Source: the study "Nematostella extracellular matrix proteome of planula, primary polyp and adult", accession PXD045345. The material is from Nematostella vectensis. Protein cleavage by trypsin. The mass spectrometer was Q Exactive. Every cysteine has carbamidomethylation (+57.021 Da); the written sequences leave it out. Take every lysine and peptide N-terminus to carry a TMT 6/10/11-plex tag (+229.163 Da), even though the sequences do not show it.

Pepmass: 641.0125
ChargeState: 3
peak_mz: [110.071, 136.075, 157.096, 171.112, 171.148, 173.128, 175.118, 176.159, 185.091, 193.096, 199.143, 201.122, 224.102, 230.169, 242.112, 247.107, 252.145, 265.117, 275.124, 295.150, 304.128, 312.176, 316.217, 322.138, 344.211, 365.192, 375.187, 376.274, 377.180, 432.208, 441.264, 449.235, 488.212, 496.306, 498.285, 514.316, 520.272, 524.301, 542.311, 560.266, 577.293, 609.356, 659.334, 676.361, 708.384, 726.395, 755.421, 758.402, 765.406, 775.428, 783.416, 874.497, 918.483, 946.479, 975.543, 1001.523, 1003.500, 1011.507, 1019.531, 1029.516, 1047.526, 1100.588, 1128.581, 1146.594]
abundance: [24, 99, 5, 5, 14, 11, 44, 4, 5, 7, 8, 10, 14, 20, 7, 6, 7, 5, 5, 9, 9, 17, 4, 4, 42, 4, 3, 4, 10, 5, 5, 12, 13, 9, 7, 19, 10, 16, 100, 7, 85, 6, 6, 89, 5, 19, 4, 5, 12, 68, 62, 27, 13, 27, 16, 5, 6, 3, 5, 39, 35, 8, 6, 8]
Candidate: NPTPSGYTVVVGAHHR
Chance of being right: 99%
Share of listed intensity explained: 92%
Bond coverage: 14 of 15
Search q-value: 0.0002
Organism: Nematostella vectensis
Observed mass: 1920.016 Da
Residues whose order the peaks leave open: P4-S5
Interpreted peaks: b3+ (542.311), imm Y (136.075), y6+ (676.361), y5+ (577.293), y7+ (775.428), b6+ (783.416), y1+ (175.118), b1+ (344.211), b8-H2O+ (1029.516), b8+ (1047.526), b7+ (946.479), y8+ (874.497), imm H (110.071), cleaved tag (230.169), b5+ (726.395), a3+ (514.316), y2+ (312.176), y9+ (975.543), b3-H2O+ (524.301), internal VV-CO (171.148), internal PSG-H2O (224.102), a7+ (918.483), b6-H2O+ (765.406), y3+ (449.235), internal TV-CO (173.128), internal TV (201.122), y4+ (520.272), internal GYT-H2O (304.128), y2-NH3+ (295.150), b9+ (1146.594), internal VV (199.143), internal PSG (242.112), y5-NH3+ (560.266), y6-NH3+ (659.334), internal YT-H2O (247.107), b9-H2O+ (1128.581), y7-NH3+ (758.402), internal YT (265.117), y3-NH3+ (432.208), internal HH (275.124), internal PS (185.091), b5-H2O+ (708.384), b2+ (441.264), a8+ (1019.531), internal VG (157.096), internal GYT (322.138), a6+ (755.421), a1+ (316.217), internal VGAH (365.192)